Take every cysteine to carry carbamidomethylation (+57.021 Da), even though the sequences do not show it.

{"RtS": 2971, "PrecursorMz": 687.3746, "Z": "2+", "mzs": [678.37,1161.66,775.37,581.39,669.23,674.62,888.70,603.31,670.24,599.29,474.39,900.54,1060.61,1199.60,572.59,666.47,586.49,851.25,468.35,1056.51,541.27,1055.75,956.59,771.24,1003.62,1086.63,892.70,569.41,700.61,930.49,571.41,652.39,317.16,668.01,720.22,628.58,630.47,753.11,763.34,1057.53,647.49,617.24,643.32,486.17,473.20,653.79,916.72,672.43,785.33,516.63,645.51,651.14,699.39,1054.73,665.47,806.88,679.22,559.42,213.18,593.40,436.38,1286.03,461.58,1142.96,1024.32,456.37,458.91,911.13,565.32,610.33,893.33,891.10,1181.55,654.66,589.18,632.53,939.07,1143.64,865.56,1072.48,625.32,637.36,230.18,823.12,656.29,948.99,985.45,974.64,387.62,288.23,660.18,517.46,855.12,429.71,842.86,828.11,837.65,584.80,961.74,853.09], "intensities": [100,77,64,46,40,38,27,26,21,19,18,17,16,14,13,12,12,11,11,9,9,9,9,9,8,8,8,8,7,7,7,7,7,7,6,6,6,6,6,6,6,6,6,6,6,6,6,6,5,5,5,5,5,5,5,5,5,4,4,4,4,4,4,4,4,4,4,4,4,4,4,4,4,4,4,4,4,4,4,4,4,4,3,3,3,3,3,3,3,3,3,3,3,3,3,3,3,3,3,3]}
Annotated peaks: y2 +LR at 288.23, y3 +W at 474.39, y4 +E at 603.31, y5 +A at 674.62, y6 +T at 775.37, y7 +I at 888.70, y8 +D at 1003.62, y9 +G at 1060.61, y10 +T at 1161.66, b2 +IV at 213.18, b6 at 599.29, b8 +TA at 771.24, b9 +E at 900.54, b10 +W at 1086.63, b11 +L at 1199.60, y3-18 at 456.37, y4-17 at 586.49, y10-18 at 1143.64, y10-18^2 at 572.59, b5-18 at 468.35, y10^2 or b6-18 at 581.39, precursor-18^2 at 678.37
Interpretation: IVTGDITAEWLR, probability 0.99
Mods: none
Elemental formula: C62H100N16O19
Theoretical neutral mass: 1372.7351 Da
Precursor error: -0.3 ppm
Intensity explained: 55%
Measured neutral mass: 1372.735 Da
Order not shown by the fragments: I1-V2

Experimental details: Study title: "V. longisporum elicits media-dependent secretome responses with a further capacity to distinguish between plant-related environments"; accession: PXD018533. Derived from Verticillium longisporum. Supernatant proteins precipitated with TCA/acetone, separated by 12% SDS-PAGE, lanes cut into ten slices, in-gel trypsin digestion; C18 PepMap nano-LC with LTQ Velos Pro MS/MS; Proteome Discoverer Sequest/Mascot search, spectral counting. The sample: strain: Vl43; material: culture supernatant (exoproteome); medium: simulated xylem medium; time: 4 days in test medium after 4 days pre-culture. The protease used was trypsin. Peptides were fragmented with CID and the spectra were recorded on LTQ Orbitrap Velos. MS2 resolution: low (0.5 m/z tolerance).